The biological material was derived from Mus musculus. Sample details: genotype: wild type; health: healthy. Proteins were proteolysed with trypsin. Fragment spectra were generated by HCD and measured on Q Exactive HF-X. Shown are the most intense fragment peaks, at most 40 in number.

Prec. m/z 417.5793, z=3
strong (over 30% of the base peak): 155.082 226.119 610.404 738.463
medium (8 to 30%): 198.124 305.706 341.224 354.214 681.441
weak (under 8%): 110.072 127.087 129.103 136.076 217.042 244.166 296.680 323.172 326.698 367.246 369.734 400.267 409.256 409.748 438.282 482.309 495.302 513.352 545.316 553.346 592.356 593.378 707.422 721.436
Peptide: KPGTADAPLRPK (tentative) / KPGTADPALRPK (doubtful)
Precursor neutral mass: 1249.716 Da
Assignments for the leading candidate:
244.166 y2
400.267 y3
513.352 y4
610.404 y5
305.706 y5 2+
681.441 y6
341.224 y6 2+
129.103 y1-H2O
593.378 y5-NH3
367.246 int PLR
438.282 int APLR